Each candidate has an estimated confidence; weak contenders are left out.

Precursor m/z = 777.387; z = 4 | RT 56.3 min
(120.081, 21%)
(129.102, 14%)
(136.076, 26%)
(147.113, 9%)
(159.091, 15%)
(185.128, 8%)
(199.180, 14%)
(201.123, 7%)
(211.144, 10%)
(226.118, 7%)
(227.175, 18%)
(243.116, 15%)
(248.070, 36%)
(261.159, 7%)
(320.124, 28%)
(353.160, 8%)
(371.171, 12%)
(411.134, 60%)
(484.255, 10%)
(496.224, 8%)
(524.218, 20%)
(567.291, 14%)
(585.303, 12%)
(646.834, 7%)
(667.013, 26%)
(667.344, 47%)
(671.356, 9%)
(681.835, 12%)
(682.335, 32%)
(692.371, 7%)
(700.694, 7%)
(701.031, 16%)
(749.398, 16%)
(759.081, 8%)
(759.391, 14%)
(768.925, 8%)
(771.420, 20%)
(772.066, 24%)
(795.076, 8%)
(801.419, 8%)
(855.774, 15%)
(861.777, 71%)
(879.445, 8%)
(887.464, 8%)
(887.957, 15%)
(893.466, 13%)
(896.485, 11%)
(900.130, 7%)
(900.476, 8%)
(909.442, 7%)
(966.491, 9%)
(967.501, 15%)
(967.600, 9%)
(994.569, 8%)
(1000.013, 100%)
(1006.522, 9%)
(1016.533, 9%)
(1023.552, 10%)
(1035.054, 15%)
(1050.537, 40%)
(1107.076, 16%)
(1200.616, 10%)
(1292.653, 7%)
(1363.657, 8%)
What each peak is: 887.464 [y14++], 1000.013 [y16++ +PQ], 667.013 [y16+++], 1050.537 [y17++ +T], 700.694 [y17+++], 1107.076 [y18++ +L], 861.777 [y21+++ +PSW], 248.070 [b2+ +SC(cam)], 411.134 [b3+ +Y], 524.218 [b4+ +L], 496.224 [a4+], 211.144 [internal LP], 226.118 [internal PQ], 261.159 [internal FL], 353.160 [internal PSW-H2O], 371.171 [internal PSW], 484.255 [internal LPSW], 585.303 [internal PSWLT], 120.081 [imm(F)], 136.076 [imm(Y)], 159.091 [imm(W)], 667.344 [y16+++ M+1], 701.031 [y17+++ M+1]
Best hit: SC(cam)YLPSWLTPQYLDAHFLVSRFYSR
Posterior probability: 0.90
Not ruled out: none close
Formula: C146H208N36O38S; Calculated mass: 3105.5171 Da; Matched intensity: 54%; Bonds covered: 7 of 24; Stretches of unproven order: S1-C2, P5-W7, P10-Q11, Y12-R25

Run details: The sample: run type: standard. Fragment ions were generated by HCD. Origin: chemical peptide synthesis.